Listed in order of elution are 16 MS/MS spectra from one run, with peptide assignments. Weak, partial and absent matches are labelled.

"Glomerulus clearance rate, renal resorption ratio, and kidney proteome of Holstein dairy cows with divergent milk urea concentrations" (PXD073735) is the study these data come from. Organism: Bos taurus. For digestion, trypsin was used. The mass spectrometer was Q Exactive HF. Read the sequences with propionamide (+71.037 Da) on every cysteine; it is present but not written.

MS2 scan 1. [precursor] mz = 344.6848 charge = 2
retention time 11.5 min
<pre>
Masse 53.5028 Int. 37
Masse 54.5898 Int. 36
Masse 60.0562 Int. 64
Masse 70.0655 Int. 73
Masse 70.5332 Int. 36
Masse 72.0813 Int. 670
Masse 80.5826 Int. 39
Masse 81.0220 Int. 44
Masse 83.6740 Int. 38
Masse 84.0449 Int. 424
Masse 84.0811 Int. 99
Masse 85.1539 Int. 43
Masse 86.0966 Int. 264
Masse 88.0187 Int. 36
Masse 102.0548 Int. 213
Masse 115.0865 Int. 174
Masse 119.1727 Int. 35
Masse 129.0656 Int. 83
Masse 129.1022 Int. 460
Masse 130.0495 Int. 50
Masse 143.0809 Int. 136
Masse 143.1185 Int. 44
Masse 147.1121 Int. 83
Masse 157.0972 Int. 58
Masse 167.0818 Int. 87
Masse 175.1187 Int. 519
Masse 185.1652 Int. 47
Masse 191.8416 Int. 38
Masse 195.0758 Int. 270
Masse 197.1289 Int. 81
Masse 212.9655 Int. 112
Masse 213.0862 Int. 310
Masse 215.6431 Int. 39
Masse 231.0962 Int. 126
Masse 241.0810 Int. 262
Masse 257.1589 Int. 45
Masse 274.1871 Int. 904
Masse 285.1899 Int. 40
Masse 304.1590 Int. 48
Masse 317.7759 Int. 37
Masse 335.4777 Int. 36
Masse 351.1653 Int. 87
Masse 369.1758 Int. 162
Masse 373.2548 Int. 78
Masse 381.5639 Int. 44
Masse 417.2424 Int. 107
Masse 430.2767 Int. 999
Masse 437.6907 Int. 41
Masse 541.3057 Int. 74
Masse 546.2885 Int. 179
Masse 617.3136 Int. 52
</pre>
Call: no confident match
Precursor neutral mass: 687.355 Da

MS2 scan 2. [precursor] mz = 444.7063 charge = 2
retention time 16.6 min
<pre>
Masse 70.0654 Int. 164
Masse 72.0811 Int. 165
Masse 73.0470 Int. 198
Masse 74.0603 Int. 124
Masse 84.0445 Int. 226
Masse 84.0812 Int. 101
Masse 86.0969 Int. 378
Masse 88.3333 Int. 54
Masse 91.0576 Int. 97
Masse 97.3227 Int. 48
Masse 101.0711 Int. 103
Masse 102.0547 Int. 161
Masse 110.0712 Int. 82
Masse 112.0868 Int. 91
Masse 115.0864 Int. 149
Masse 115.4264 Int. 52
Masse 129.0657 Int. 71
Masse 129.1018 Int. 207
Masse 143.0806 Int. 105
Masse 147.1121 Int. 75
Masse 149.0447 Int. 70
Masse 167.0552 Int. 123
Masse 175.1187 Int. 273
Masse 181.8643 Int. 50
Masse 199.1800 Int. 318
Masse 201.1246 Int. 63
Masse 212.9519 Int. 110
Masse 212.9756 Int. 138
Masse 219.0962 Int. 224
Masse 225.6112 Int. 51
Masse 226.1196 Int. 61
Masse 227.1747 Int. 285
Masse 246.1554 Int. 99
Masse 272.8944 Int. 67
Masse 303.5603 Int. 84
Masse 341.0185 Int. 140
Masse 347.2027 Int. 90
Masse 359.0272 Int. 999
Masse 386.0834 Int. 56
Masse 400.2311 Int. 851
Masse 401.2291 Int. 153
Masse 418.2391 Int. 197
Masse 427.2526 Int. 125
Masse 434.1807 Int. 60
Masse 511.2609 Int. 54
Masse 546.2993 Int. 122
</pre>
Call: unassigned
Precursor neutral mass: 887.398 Da

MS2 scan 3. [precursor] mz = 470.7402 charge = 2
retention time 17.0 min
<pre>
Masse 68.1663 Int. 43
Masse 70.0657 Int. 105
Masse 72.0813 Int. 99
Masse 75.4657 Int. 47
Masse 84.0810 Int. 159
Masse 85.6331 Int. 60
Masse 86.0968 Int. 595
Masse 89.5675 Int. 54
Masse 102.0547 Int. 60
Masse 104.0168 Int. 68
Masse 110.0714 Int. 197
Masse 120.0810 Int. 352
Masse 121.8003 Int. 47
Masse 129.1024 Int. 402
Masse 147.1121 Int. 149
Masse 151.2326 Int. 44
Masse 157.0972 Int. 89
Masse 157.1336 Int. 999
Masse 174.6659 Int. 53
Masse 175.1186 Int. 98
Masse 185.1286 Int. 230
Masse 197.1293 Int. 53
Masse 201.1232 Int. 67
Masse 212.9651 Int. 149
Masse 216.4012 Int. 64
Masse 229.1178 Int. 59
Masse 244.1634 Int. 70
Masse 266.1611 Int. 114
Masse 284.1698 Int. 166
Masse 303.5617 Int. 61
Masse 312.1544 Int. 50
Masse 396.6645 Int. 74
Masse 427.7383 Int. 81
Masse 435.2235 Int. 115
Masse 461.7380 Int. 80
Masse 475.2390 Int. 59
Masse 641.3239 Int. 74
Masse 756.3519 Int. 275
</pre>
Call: ALDEEVHK (fairly confident)
Precursor neutral mass: 939.466 Da | Residues the ladder does not order: E4-V6
Identified fragments:
imm. V	72.08
imm. K-NH3	84.08
imm. L/I	86.10
imm. E	102.05
imm. H	110.07
y1-H2O	129.10
y1	147.11
a2	157.13
b2	185.13
internal LD-CO	201.12
internal LD	229.12
y2-H2O	266.16
y2	284.17
y7²⁺	435.22
p-H2O²⁺	461.74
y5	641.32
y6	756.35

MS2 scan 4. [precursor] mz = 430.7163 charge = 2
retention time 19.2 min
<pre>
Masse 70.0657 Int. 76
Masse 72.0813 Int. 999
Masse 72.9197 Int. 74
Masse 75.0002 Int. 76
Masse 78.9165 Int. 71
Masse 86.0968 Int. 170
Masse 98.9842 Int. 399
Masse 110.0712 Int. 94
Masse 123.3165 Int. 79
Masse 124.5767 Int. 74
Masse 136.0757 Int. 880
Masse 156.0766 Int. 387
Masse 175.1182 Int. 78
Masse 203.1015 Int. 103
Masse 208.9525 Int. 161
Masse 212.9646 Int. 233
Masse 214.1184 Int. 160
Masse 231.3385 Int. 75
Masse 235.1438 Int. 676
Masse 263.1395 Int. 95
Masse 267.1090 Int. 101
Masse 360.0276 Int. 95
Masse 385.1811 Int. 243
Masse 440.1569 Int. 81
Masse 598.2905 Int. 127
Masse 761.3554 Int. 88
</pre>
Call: no reliable match
Precursor neutral mass: 859.418 Da

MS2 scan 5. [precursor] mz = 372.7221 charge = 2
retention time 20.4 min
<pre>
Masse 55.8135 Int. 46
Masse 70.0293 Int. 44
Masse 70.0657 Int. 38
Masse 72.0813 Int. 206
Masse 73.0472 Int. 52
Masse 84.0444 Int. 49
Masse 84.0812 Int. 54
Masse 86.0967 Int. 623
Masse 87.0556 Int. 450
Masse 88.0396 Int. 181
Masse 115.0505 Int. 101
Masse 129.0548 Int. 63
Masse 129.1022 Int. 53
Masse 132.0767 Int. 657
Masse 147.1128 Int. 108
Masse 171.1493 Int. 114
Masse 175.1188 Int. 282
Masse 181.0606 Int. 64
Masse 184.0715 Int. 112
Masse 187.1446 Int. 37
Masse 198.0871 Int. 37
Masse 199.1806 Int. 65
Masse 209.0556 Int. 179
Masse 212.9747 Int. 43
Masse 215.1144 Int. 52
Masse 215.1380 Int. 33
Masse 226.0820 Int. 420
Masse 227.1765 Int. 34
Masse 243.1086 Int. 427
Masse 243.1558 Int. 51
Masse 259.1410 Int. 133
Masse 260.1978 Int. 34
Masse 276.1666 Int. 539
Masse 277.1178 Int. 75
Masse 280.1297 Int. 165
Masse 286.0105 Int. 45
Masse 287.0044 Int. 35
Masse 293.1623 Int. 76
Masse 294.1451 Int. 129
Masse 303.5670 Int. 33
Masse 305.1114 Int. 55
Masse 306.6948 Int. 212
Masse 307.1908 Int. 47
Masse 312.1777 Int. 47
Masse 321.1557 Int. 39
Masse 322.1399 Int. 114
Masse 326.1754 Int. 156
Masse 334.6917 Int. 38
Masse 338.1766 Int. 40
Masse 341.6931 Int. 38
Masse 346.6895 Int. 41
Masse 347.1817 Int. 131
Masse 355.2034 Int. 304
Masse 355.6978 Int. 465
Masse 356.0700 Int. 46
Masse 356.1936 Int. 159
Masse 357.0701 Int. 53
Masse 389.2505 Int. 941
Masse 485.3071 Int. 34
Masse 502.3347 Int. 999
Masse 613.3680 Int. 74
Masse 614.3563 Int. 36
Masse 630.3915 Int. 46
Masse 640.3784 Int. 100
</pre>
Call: no peptide assigned
Precursor neutral mass: 743.430 Da

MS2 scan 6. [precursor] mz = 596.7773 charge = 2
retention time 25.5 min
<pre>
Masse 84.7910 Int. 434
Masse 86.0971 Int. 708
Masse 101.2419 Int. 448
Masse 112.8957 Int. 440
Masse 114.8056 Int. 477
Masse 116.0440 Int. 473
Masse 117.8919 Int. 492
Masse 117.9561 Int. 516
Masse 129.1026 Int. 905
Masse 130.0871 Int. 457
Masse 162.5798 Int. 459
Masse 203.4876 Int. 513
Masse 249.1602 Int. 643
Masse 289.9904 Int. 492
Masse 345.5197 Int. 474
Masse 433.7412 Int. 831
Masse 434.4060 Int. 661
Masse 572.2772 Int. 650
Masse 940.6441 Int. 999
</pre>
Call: no confident match
Precursor neutral mass: 1191.540 Da

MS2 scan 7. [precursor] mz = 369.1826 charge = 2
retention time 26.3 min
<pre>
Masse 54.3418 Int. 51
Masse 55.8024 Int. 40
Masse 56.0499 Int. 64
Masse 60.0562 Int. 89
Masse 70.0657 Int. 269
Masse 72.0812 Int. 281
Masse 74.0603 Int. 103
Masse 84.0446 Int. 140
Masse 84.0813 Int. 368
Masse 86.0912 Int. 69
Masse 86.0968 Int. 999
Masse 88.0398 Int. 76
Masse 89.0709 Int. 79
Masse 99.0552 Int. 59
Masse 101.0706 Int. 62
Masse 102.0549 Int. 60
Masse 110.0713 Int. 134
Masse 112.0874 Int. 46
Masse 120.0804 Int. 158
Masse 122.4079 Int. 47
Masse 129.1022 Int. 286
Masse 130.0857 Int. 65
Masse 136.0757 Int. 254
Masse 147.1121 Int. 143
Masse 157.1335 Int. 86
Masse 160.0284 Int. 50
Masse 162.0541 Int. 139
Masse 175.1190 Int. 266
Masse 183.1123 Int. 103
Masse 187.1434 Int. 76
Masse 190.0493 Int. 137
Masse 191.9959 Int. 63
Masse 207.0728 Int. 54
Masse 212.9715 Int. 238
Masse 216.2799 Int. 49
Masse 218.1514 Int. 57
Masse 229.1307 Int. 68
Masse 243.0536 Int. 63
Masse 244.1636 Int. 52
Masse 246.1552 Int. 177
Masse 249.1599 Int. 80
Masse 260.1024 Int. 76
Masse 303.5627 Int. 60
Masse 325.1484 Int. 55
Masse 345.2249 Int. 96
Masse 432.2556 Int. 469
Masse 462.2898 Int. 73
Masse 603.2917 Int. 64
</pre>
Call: SMSSVAR (leaning)
Precursor neutral mass: 736.351 Da
Identified fragments:
imm. V	72.08
imm. R-NH3	112.09
y1	175.12
y2-NH3	229.13
y2	246.16
y3	345.22
y4	432.26

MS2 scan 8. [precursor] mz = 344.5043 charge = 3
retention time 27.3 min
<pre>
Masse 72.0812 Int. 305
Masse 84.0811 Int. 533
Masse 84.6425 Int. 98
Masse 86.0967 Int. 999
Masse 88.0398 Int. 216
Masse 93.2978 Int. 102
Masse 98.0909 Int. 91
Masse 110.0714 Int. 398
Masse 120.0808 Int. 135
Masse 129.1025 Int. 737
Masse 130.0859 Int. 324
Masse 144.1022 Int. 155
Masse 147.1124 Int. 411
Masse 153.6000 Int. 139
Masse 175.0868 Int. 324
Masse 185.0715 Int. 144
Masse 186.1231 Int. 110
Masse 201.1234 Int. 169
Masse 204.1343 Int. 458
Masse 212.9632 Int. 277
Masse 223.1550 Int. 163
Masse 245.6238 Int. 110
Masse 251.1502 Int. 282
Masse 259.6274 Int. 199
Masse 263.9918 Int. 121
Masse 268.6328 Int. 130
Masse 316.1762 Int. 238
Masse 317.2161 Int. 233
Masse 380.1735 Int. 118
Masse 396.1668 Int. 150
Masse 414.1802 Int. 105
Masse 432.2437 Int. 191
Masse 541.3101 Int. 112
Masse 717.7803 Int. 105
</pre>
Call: not identified
Precursor neutral mass: 1030.491 Da

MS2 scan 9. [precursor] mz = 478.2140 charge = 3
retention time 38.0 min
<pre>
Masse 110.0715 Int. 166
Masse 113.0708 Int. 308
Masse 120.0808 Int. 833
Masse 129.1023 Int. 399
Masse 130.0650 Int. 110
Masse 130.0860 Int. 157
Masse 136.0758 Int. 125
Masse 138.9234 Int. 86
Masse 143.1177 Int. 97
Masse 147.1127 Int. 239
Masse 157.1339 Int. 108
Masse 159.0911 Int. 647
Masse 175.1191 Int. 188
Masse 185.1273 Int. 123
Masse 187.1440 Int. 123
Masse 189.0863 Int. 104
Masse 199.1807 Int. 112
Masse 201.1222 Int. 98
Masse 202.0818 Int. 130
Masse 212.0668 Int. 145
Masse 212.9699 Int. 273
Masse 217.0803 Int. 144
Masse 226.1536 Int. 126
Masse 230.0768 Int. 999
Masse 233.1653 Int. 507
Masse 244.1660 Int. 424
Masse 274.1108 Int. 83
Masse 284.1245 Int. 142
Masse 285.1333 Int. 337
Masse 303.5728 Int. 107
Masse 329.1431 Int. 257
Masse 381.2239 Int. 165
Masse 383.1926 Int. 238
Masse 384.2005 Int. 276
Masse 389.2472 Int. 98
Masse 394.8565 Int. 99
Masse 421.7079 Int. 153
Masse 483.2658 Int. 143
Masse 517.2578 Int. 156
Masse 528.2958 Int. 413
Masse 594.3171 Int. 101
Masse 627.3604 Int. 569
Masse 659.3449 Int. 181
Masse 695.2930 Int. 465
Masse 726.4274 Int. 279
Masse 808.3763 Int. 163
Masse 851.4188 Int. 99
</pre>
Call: unidentified
Precursor neutral mass: 1431.620 Da

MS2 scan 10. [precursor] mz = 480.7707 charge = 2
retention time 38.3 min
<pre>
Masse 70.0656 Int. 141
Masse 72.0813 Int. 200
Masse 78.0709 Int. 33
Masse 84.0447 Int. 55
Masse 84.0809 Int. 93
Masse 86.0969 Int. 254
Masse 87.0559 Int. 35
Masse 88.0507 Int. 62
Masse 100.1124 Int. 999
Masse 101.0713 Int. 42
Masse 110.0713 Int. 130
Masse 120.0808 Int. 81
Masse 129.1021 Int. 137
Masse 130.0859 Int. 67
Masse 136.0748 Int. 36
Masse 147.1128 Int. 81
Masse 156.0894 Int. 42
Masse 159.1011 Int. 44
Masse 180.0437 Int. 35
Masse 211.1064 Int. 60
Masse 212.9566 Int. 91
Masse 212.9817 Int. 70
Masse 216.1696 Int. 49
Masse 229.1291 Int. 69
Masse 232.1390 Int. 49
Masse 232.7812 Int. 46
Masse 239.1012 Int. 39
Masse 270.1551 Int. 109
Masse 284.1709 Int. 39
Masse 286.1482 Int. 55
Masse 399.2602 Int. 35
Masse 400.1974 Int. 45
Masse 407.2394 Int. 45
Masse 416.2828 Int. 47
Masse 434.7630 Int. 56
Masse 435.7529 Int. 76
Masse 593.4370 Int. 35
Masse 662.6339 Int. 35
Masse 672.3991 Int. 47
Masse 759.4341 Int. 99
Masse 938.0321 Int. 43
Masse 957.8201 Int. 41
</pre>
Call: no confident match
Precursor neutral mass: 959.527 Da

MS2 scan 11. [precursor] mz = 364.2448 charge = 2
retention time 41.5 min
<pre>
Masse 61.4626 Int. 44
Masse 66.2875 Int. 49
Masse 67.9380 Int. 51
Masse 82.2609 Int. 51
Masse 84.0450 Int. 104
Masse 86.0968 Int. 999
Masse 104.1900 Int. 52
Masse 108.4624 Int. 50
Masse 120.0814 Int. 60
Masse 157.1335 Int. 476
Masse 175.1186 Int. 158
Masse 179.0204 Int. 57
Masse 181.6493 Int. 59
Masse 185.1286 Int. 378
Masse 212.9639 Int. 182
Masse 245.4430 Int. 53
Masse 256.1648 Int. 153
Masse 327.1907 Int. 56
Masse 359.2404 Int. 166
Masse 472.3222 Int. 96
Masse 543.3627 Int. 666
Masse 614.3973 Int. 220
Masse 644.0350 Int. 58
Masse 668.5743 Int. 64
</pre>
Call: LAALAIR (leaning)
Precursor neutral mass: 726.475 Da
Identified fragments:
imm. L/I	86.10
a2	157.13
y1	175.12
b2	185.13
b3	256.16
y3	359.24
y4	472.32
y5	543.36
y6	614.40

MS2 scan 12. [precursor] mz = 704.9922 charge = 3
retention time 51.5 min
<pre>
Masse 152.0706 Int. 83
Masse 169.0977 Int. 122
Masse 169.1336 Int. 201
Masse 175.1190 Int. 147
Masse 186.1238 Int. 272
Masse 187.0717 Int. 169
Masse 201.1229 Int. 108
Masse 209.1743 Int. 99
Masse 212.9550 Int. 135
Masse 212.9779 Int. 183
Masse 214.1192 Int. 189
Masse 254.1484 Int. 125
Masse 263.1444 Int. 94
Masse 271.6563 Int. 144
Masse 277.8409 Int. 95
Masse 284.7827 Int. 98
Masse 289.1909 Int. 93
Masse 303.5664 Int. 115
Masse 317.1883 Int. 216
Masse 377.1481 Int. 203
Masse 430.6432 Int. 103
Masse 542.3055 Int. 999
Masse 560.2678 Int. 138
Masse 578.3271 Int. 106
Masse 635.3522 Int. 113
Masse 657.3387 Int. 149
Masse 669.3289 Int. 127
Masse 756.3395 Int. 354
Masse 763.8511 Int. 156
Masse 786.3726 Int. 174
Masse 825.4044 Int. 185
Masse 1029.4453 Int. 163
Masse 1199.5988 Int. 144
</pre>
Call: none found
Precursor neutral mass: 2111.955 Da

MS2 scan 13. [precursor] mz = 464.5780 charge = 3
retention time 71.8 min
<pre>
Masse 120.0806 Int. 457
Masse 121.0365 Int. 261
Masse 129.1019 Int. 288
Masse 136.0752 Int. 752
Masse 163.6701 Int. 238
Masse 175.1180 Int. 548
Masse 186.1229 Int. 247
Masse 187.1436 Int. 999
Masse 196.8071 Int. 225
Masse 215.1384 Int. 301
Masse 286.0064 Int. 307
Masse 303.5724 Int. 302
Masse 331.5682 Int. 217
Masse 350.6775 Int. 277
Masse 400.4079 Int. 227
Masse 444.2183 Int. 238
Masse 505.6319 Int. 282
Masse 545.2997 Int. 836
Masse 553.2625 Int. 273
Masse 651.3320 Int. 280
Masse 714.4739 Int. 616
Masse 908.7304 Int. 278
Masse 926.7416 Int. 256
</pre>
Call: none found
Precursor neutral mass: 1390.712 Da

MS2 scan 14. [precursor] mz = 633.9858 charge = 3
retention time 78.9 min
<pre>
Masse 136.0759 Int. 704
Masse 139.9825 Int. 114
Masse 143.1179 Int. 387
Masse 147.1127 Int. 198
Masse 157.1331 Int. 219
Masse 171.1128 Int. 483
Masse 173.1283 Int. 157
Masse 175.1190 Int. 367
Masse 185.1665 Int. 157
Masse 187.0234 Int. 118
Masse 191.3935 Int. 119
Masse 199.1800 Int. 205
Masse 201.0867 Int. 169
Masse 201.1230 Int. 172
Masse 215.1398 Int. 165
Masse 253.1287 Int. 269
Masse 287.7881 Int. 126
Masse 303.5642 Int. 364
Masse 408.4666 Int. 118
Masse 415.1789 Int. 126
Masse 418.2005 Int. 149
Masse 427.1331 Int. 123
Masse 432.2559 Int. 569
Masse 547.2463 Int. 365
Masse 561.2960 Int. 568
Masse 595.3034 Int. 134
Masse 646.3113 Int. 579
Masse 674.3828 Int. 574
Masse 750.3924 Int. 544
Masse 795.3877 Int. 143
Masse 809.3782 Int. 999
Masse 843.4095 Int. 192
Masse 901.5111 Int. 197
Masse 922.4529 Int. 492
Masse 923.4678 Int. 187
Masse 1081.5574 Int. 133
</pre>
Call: GSTTATFAAAVLYVENER (fairly confident)
Precursor neutral mass: 1898.936 Da | Residues the ladder does not order: G1-A5, T6-V11, E15-E17
Identified fragments:
imm. Y	136.08
y1	175.12
b5	418.20
y4	547.25
y5	646.31
y6	809.38
y7	922.45

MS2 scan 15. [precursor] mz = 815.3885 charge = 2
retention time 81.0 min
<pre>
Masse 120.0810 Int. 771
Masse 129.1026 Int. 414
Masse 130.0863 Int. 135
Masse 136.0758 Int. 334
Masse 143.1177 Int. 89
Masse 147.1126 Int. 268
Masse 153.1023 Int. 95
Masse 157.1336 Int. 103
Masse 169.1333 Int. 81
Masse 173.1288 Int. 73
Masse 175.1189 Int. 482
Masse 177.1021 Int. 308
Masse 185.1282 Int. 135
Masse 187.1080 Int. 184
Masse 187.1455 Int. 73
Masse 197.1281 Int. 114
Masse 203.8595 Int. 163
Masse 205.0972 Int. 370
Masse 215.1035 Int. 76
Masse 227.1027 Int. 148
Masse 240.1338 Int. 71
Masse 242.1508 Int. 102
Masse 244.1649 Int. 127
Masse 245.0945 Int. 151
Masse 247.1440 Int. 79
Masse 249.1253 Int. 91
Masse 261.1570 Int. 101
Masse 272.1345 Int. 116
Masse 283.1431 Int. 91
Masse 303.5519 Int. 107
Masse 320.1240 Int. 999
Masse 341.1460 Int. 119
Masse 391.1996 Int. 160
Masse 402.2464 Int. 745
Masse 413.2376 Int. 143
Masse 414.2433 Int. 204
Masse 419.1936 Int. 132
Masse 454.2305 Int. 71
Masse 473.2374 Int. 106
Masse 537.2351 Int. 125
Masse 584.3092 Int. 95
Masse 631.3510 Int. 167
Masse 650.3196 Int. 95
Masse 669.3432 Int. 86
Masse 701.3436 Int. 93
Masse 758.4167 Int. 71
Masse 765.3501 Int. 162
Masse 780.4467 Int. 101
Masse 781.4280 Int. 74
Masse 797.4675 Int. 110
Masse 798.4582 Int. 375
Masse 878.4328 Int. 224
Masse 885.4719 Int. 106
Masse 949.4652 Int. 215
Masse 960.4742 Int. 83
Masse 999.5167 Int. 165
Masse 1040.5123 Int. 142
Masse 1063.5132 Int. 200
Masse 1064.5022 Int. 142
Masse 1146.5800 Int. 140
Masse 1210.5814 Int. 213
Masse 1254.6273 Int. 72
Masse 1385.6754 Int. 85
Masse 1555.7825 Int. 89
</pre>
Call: none found
Precursor neutral mass: 1628.762 Da

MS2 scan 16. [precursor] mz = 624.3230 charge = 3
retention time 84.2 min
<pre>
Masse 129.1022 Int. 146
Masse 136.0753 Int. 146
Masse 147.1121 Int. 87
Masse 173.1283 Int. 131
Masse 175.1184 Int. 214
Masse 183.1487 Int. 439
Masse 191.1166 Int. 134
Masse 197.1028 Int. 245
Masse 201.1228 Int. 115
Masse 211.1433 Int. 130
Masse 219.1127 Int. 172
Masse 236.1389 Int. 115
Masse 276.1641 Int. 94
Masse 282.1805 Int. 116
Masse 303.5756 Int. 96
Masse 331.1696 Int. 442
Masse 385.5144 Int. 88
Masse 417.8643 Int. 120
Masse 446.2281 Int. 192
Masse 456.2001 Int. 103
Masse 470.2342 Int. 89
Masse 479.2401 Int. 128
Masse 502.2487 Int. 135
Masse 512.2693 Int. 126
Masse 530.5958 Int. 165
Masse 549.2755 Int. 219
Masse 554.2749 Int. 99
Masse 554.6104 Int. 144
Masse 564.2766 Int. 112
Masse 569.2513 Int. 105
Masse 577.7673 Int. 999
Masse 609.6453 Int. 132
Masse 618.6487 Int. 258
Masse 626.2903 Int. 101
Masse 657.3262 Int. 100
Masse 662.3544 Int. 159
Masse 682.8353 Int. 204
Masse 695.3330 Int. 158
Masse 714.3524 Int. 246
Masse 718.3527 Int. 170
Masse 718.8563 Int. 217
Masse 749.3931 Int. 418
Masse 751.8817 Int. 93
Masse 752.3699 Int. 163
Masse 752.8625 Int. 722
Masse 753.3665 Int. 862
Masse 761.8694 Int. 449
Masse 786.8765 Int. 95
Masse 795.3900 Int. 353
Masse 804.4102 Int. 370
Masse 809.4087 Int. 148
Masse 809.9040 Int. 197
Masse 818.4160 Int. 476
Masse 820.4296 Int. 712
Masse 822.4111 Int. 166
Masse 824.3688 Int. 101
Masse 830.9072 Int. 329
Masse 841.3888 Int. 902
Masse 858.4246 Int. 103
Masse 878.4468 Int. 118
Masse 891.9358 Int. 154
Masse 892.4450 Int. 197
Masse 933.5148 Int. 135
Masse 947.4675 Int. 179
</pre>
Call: unknown
Precursor neutral mass: 1869.947 Da